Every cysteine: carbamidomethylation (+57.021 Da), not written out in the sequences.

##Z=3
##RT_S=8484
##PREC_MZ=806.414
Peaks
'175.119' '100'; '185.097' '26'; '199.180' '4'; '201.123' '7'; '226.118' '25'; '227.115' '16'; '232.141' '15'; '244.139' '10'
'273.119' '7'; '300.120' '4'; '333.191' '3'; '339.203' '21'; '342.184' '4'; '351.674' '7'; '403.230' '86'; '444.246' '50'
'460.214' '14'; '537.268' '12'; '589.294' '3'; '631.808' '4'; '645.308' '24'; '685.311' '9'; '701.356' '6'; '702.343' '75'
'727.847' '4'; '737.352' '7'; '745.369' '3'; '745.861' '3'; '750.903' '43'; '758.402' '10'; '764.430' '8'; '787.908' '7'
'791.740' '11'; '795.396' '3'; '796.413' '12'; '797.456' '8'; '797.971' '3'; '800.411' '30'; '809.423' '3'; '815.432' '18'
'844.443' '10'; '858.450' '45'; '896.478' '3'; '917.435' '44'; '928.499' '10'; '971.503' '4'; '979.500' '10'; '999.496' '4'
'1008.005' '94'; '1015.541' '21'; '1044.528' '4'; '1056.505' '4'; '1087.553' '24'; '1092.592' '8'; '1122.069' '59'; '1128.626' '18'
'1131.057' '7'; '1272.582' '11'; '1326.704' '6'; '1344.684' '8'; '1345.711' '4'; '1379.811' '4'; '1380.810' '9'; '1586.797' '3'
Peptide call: SRSEQLTDRSEISLLPSDIDR, 0.99
Modifications: none
Theoretical neutral mass: 2416.2194 Da
Explained intensity: 74%
Cleavages seen: 12 of 20
Precursor neutral mass: 2416.220 Da
Marked peaks: [(175.119, "y1+"), (403.230, "y3+"), (702.343, "y6+"), (351.674, "y6++"), (815.432, "y7+"), (928.499, "y8+"), (1015.541, "y9+"), (1128.626, "y10+"), (1344.684, "y12+"), (750.903, "y13++"), (979.500, "y17++"), (1087.553, "y19++"), (244.139, "b2+"), (460.214, "b4+"), (701.356, "b6+"), (917.435, "b8+"), (537.268, "b9++"), (645.308, "b11++"), (745.369, "b13++"), (858.450, "b15++"), (1008.005, "b18++"), (1122.069, "b20++"), (273.119, "y2-NH3+"), (685.311, "y6-NH3+"), (1326.704, "y12-H2O+"), (227.115, "b2-NH3+"), (1056.505, "b9-NH3+"), (1272.582, "b11-NH3+"), (999.496, "b18-NH3++"), (800.411, "p-H2O+++"), (201.123, "internal IS"), (300.120, "internal PSD")]

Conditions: The analysed material came from Homo sapiens. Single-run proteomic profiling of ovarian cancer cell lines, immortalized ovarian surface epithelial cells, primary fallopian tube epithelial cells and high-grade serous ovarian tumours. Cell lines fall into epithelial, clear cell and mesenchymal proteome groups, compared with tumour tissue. The sample: material: high-grade serous ovarian tumour tissue; clinical group: high-grade serous ovarian cancer. Proteolysis was carried out with trypsin. The peptide ions were fragmented by HCD.